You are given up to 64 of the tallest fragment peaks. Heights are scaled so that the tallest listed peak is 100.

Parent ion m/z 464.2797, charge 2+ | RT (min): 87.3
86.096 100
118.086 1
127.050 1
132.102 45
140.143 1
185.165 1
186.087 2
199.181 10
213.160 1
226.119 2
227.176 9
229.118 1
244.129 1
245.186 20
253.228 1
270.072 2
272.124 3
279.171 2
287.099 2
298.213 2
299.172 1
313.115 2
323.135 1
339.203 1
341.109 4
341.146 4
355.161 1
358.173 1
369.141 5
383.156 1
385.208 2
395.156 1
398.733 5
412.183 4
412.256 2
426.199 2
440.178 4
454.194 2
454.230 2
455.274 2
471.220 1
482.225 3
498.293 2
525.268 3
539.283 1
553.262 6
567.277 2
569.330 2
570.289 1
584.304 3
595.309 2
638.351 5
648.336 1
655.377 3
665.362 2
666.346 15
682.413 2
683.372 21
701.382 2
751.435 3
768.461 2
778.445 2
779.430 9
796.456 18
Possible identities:
1) ILANDGVLL: very high, 99%
Molecular formula: C42H74N10O13; Calculated mass: 926.5437 Da; Precursor mass error: +1.3 ppm; Matched intensity: 78%; Bonds covered: 6 of 8; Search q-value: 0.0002; Source protein: Proteasome subunit alpha type-4 (PSMA4, P25789); Species: Homo sapiens; Precursor neutral mass: 926.545 Da; Order not fixed by the main ion series: D5-G6
Explained peaks: 86.10 -> imm L/I, 132.10 -> y1, 185.17 -> int(VL-CO), 186.09 -> int(AN), 199.18 -> a2, 213.16 -> int(VL), 227.18 -> b2, 245.19 -> y2, 272.12 -> int(DGV), 287.10 -> int(NDG), 298.21 -> b3, 299.17 -> int(LAN), 385.21 -> int(DGVL), 412.26 -> b4, 455.27 -> precursor-H2O^2, 498.29 -> y5-H2O, 567.28 -> b6-NH3, 584.30 -> b6, 655.38 -> a7, 665.36 -> b7-H2O, 666.35 -> b7-NH3, 683.37 -> b7, 701.38 -> y7, 768.46 -> a8, 778.45 -> b8-H2O, 779.43 -> b8-NH3, 796.46 -> b8

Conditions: The biological source of the sample is Homo sapiens. These are peptides measured without any protease digest. Recorded with HCD fragmentation (instrument: Orbitrap Fusion).